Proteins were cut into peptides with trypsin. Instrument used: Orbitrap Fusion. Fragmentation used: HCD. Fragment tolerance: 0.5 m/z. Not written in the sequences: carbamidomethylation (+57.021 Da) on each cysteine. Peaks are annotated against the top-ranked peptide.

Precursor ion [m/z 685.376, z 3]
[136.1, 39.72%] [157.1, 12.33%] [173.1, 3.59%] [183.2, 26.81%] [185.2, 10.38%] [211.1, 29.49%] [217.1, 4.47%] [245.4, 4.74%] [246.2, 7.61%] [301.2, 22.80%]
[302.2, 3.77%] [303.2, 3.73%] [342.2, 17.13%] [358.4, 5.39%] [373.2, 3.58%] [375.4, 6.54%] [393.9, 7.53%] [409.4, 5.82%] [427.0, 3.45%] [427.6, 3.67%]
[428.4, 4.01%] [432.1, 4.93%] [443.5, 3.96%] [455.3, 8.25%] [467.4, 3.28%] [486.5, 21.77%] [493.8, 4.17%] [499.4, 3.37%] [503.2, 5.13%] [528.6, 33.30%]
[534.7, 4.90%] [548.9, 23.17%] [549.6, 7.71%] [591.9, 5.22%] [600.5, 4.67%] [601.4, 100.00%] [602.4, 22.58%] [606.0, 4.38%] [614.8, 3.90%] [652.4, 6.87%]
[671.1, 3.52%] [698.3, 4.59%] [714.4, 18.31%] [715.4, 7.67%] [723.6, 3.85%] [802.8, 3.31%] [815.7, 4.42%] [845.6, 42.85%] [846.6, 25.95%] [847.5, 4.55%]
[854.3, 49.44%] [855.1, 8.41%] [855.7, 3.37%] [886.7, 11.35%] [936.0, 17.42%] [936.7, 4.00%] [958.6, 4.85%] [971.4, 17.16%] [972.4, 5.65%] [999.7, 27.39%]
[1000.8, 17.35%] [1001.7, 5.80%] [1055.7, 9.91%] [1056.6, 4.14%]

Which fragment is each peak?
246.2 = y2 +AR | 375.4 = y3 +E | 601.4 = y5 +PE | 301.2 = y5^2+ | 714.4 = y6 +L | 845.6 = y7 +M | 958.6 = y8 +I | 1055.7 = y9 +P | 528.6 = y9^2+ | 854.3 = y15^2+ | 936.0 = y16^2+ +Y | 971.4 = y17^2+ +A | 185.2 = b2 +LA | 999.7 = b9 | 548.9 = b10^2+ +P | 136.1 = Y immonium | 602.4 = y5 isotope | 715.4 = y6 isotope | 846.6 = y7 isotope | 1000.8 = b9 isotope | 1056.6 = y9 isotope

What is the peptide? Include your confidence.
* LAYPIRDGIPIMLPEEAR	99%

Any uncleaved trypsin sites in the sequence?
Missed sites: 1, after R6.

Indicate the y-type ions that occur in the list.
y2, y3, y5, y6, y7, y8, y9, y15, y16 and y17.

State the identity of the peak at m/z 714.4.
m/z 714.4, ion y6, the last 6 residues (LPEEAR), charge 1+.

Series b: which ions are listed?
b2, b9 and b10.